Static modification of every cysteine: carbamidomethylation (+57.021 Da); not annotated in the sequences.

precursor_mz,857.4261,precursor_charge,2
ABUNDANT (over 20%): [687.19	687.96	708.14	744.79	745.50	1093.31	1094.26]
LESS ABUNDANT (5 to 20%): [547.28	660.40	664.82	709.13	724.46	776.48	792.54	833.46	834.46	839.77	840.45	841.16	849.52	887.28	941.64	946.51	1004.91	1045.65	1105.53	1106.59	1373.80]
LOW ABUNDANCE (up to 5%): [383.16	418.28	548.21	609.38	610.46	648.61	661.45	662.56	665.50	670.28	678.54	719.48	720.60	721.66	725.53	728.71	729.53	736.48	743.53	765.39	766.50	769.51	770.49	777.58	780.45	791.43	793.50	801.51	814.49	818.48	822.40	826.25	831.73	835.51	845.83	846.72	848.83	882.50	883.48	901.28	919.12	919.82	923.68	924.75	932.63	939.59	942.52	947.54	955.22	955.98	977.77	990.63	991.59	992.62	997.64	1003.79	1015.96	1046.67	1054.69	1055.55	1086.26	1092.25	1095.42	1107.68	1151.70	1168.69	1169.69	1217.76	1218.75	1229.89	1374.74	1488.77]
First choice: LLDPGLDQAMLEQDR
Confidence: 0.99
Runners-up: none close
Modified residues: none; Formula: C72H120N20O26S; Explained intensity: 22%; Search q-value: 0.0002; Protein match: Uncharacterized protein (CHLRE_09g396438v5, A0A2K3DEL6); Observed mass: 1712.838 Da; Residues whose order the peaks leave open: P4-L6, Q8-A9, Q13-R15
Annotation: 418.28 is y3 | 547.28 is y4 | 609.38 is b6 | 660.40 is y5 | 661.45 is y5 iso1 | 687.19 is y12(2+) | 724.46 is b7 | 725.53 is b7 iso1 | 744.79 is y13(2+) | 791.43 is y6 | 990.63 is y8 | 1054.69 is b10 | 1105.53 is y9

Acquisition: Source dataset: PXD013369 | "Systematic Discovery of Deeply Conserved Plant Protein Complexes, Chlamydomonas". The sample was sourced from Chlamydomonas reinhardtii. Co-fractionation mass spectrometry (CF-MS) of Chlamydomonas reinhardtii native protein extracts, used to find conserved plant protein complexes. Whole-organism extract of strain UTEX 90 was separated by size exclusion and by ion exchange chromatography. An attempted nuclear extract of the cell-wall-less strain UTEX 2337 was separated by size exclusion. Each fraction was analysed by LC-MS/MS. Enzyme: trypsin. The fragment scans are low resolution (about ±0.5 m/z).